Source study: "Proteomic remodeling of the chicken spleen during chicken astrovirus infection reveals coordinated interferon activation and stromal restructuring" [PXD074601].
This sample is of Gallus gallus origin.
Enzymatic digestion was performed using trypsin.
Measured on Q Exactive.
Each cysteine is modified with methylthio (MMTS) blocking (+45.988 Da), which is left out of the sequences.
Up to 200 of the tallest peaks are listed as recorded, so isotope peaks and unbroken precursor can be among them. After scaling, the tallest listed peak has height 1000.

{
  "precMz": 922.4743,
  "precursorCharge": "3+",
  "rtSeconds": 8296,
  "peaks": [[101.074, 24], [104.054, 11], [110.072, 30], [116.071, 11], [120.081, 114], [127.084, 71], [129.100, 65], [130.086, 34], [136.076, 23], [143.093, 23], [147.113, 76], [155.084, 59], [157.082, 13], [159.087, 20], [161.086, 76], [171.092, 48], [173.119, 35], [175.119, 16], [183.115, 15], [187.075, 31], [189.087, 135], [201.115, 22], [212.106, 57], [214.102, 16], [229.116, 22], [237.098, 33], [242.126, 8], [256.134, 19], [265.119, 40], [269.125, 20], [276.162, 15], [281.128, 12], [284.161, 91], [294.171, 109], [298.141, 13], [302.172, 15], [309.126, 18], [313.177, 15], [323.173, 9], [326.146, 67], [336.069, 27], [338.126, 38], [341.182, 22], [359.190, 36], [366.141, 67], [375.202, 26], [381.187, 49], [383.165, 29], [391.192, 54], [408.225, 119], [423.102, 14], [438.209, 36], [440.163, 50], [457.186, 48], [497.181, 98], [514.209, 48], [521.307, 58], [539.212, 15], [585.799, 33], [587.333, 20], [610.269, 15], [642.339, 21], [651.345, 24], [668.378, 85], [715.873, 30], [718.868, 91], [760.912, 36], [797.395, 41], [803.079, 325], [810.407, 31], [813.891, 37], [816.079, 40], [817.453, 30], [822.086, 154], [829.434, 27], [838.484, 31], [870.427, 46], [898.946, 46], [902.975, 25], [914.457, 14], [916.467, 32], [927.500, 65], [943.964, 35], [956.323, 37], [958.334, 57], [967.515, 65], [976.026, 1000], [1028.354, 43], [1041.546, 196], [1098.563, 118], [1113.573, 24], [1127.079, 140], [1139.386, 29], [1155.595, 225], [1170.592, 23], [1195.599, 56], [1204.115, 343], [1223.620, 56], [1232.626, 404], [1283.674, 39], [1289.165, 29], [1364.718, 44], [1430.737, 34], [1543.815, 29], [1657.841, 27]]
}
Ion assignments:
976.026 → y17(2+)
1232.626 → y23(2+)
1204.115 → y22(2+)
1155.595 → y21(2+)
1041.546 → y18(2+)
822.086 → y23(3+)
1127.079 → y20(2+)
189.087 → b2
408.225 → y3
1098.563 → y19(2+)
120.081 → imm F
284.161 → b3-18
668.378 → y5
147.113 → y1
326.146 → int. PGGN
967.515 → y17-17(2+)
927.500 → y16(2+)
521.307 → y4
1223.620 → y23-18(2+)
1195.599 → y22-17(2+)
457.186 → int. PGGNM
1364.718 → y12
760.912 → y13(2+)
359.190 → b4
130.086 → y1-17
916.467 → precursor-18(3+)
838.484 → y7
817.453 → y14(2+)
1289.165 → y24(2+)
375.202 → int. FLN
651.345 → y5-17
1170.592 → b23-18(2+)
136.076 → imm Y
341.182 → b4-18
269.125 → int. GPGG
587.333 → int. PGYLR
302.172 → b3
104.054 → imm M
Best match: TSIGPGGNMPGYLRPETAQGIFLNFK [0.99]
Formula: C125H193N33O36S
Precursor error: +0.1 ppm
Intensity explained: 61%
Backbone bonds with an ion: 17 of 25
Precursor neutral mass: 2764.401 Da